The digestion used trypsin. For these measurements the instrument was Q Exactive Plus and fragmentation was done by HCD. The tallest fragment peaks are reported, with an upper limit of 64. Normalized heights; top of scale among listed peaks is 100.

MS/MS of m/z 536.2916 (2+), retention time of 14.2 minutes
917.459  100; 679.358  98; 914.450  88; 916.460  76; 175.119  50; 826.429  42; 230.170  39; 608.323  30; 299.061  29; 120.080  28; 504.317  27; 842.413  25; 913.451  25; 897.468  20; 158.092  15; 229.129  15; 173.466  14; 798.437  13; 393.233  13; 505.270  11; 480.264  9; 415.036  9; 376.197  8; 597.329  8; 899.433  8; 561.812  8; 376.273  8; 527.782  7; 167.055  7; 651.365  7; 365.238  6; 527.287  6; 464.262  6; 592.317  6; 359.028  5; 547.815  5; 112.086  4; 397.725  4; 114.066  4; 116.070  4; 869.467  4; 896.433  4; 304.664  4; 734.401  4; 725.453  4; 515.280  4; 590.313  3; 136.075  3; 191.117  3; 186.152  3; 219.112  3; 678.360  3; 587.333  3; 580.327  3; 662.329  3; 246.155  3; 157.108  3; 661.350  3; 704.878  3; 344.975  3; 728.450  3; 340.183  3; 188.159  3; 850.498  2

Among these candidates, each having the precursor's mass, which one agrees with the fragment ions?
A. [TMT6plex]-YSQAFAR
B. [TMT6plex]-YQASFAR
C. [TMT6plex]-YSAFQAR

A, [TMT6plex]-YSQAFAR.

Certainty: firm, 99%
Fragment assignments: b4 679.358 | y1 175.119 | b5 826.429 | whole tag 230.170 | b3 608.323 | imm. F 120.080 | b6 897.468 | y1-NH3 158.092 | y2-NH3 229.129 | a5 798.437 | b1 393.233 | b2 480.264 | y3-NH3 376.197 | prec-NH3 2+ 527.782 | a4 651.365 | a1 365.238 | prec-H2O 2+ 527.287 | y4 464.262 | y5 592.317 | imm. R-NH3 112.086 | a6 869.467 | b3-H2O 590.313 | imm. Y 136.075 | a3 580.327 | b4-NH3 662.329 | y2 246.155 | y1-H2O 157.108 | b4-H2O 661.350 | y6 2+ 340.183